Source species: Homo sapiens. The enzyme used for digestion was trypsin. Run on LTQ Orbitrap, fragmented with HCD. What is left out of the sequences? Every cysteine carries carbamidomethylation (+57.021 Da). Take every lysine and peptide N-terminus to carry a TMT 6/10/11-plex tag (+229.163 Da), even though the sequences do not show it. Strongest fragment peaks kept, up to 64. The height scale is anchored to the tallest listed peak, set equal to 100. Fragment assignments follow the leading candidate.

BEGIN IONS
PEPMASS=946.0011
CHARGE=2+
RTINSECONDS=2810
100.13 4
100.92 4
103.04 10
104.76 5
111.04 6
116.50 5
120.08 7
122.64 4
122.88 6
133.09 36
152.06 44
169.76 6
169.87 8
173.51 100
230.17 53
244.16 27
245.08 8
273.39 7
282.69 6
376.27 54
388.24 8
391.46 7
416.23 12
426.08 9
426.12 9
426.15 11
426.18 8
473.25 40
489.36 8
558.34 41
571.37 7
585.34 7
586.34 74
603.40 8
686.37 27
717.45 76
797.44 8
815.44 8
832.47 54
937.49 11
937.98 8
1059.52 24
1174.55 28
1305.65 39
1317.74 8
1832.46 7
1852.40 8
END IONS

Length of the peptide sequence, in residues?
It has 13 residues.

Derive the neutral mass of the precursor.
Result 1889.988 Da; calc: (m/z − 1.00728) × 2.

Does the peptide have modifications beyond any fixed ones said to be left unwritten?
Yes, the following: deamidation on N9.

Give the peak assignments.
376.27,y1
489.36,y2
603.40,y3
717.45,y4
832.47,y5
1305.65,y9
416.23,b2
473.25,b3
586.34,b4
797.44,b6
1059.52,b8
1174.55,b9
815.44,y5-17
388.24,a2
558.34,a4
937.49,prec-17(2+)
120.08,F immonium
230.17,whole tag

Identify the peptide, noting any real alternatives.
  GEGLPNFDN(deam)NNIK (0.99)

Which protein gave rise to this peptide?
DnaJ homolog subfamily B member 11 (DNAJB11, Q9UBS4), residues 303 to 315.

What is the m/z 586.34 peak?
The signal at m/z 586.34 is annotated b4: the first 4 residues (GEGL), charge 1+.

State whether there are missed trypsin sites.
There are none.